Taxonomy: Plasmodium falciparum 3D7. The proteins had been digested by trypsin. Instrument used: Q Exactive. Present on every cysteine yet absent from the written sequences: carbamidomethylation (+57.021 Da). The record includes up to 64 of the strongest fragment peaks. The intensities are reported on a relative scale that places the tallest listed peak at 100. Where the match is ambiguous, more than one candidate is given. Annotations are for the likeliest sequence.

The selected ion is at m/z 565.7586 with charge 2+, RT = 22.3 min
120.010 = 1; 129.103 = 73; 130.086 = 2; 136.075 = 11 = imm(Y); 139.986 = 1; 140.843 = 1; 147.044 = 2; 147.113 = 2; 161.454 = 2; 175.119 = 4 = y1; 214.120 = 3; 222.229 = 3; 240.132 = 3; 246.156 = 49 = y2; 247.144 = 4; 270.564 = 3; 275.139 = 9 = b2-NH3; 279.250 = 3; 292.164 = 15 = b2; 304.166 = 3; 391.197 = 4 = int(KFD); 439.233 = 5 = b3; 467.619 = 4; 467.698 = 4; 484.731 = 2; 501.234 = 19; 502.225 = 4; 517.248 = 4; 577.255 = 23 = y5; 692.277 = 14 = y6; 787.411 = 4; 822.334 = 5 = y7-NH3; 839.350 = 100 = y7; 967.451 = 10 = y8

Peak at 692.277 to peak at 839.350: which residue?
The gap is 147.073, which matches phenylalanine (F), residue mass 147.068.

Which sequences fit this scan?
#1 YKFDSEDAR, 0.99

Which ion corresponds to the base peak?
m/z 839.350 corresponds to y7, i.e. the last 7 residues (FDSEDAR), charge 1+.

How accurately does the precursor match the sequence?
A theoretical m/z of 565.7593 puts the error at -1.2 ppm.

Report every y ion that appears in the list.
y1, y2, y5, y6, y7 and y8.